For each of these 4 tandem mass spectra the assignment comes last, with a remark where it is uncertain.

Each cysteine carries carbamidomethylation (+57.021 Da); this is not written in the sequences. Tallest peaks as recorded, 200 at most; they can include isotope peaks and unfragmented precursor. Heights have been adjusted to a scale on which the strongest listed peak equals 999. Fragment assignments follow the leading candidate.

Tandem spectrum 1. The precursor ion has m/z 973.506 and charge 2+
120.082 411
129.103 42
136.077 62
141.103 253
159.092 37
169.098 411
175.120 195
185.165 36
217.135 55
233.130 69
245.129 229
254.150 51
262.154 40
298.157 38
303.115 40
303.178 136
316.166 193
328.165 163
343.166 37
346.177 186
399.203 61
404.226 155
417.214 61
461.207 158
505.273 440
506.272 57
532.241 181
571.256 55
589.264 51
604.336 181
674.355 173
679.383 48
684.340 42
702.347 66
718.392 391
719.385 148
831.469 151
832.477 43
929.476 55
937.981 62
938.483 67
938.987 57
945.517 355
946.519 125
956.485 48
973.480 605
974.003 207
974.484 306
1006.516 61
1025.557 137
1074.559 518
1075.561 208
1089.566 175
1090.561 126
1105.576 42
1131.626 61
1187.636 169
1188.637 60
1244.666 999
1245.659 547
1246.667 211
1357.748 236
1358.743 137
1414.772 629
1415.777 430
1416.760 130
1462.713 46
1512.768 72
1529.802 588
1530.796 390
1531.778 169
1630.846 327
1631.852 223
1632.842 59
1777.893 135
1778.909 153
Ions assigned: {"175.120": "y1", "303.178": "y2", "404.226": "y3", "505.273": "y4", "604.336": "y5", "718.392": "y6", "831.469": "y7", "945.517": "y8", "1074.559": "y9", "1187.636": "y10", "1244.666": "y11", "1357.748": "y12", "679.383": "y12^2", "1414.772": "y13", "1529.802": "y14", "1630.846": "y15", "1777.893": "y16", "937.981": "y17^2", "169.098": "b2", "316.166": "b3", "417.214": "b4", "532.241": "b5", "589.264": "b6", "702.347": "b7", "1512.768": "y14-NH3", "929.476": "y17-NH3^2", "298.157": "b3-H2O", "399.203": "b4-H2O", "571.256": "b6-H2O", "684.340": "b7-H2O", "141.103": "a2", "674.355": "a7", "217.135": "internal PF-CO", "245.129": "internal PF", "328.165": "internal PFT-H2O", "346.177": "internal PFT", "461.207": "internal PFTN[Deamidated]", "120.082": "immonium F", "506.272": "y4 13C", "832.477": "y7 13C", "938.483": "y17^2 13C", "938.987": "y17^2 13C2", "946.519": "y8 13C", "1075.561": "y9 13C", "1188.637": "y10 13C", "1245.659": "y11 13C", "1246.667": "y11 13C2", "1358.743": "y12 13C", "1415.777": "y13 13C", "1530.796": "y14 13C", "1631.852": "y15 13C", "1632.842": "y15 13C2", "1778.909": "y16 13C"}
Putative peptide: APFTN[Deamidated]GLGLENINVTTQR
Match confidence: 99%
Theoretical neutral mass: 1944.9905 Da; Residues whose order the peaks leave open: none

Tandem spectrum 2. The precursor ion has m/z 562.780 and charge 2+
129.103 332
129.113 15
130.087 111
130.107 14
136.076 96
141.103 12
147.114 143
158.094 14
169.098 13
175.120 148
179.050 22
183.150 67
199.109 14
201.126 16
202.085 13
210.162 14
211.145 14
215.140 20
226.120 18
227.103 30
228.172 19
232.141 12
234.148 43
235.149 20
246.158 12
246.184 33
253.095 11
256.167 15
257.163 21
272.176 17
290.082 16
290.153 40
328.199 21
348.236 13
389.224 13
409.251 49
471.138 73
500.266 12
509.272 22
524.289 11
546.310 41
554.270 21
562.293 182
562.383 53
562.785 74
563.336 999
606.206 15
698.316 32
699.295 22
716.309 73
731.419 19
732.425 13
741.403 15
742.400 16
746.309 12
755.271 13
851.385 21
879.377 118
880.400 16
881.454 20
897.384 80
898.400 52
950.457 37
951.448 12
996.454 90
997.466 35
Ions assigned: {"147.114": "y1", "246.184": "y2", "409.251": "y3", "897.384": "y7", "996.454": "y8", "228.172": "b2", "716.309": "b6", "879.377": "b7", "129.103": "y1-H2O", "130.087": "y1-NH3", "210.162": "b2-H2O", "211.145": "b2-NH3", "698.316": "b6-H2O", "699.295": "b6-NH3", "851.385": "a7", "554.270": "precursor-NH3^2", "136.076": "immonium Y", "130.107": "y1-H2O 13C", "997.466": "y8 13C"}
Putative peptide: KVS[Formyl]EEDYVK
Match confidence: 85%
Theoretical neutral mass: 1123.5397 Da; Residues whose order the peaks leave open: S3-D6

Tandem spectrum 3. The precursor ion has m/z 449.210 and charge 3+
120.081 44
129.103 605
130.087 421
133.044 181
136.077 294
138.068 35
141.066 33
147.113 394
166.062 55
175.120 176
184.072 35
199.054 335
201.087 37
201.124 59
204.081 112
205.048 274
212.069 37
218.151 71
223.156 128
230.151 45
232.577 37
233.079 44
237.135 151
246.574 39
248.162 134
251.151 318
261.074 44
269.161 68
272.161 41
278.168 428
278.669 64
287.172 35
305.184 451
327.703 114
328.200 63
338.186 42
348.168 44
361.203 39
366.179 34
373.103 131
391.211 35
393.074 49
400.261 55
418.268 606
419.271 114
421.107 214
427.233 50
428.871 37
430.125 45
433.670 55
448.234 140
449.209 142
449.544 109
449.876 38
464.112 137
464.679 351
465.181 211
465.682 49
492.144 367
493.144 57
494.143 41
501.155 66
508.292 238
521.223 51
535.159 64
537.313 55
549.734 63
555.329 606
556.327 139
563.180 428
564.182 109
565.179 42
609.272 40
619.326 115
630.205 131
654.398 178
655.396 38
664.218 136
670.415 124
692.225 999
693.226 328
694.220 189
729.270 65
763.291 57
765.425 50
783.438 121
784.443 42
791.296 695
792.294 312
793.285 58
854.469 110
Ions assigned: no assignments
Putative peptide: no reliable match

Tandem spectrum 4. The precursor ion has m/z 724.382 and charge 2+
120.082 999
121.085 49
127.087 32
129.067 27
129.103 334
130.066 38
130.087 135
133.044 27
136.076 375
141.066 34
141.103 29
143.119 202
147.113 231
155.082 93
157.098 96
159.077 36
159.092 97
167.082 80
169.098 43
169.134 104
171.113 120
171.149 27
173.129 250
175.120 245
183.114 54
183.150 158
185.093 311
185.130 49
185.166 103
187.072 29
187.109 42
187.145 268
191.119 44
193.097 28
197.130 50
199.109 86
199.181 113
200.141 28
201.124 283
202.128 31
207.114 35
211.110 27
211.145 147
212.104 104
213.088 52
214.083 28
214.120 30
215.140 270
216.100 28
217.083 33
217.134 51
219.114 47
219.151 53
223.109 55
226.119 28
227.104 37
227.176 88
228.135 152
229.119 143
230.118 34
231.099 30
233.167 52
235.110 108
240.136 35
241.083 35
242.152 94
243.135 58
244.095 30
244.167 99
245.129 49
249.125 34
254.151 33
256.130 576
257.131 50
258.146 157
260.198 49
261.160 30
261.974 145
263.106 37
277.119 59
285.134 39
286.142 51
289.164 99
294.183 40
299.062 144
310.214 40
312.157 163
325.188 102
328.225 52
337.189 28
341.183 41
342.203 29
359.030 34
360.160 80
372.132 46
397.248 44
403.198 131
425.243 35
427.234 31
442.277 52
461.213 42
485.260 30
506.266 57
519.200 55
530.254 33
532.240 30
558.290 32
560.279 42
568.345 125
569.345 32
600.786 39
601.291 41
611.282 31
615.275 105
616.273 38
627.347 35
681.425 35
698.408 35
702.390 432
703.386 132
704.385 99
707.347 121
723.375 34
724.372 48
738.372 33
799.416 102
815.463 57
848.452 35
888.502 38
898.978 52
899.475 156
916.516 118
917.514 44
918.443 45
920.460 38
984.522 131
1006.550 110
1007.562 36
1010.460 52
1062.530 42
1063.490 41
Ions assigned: {"147.113": "y1", "506.266": "y4", "702.390": "y6", "815.463": "y7", "916.516": "y8", "185.093": "b2", "256.130": "b3", "403.198": "b4", "532.240": "b5", "129.103": "y1-H2O", "130.087": "y1-NH3", "167.082": "b2-H2O", "615.275": "b6-H2O", "157.098": "a2", "228.135": "a3", "310.214": "internal IPV", "312.157": "internal PVD", "360.160": "internal DLM", "425.243": "internal IPVD", "120.082": "immonium F", "121.085": "immonium F 13C", "257.131": "b3 13C", "616.273": "b6-H2O 13C", "917.514": "y8 13C"}
Putative peptide: [Formyl]-GVAFETIPVDLMK
Match confidence: 85%
Theoretical neutral mass: 1446.7429 Da; Source protein: Glutathione S-transferase F9 (GSTF9, O80852); Protein's organism: Arabidopsis thaliana; Residues whose order the peaks leave open: G1-V2, P8-V9, D10-M12

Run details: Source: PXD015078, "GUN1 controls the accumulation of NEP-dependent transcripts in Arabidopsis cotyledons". Source species: Arabidopsis thaliana. The peptides result from digestion with trypsin. Spectra from Q Exactive.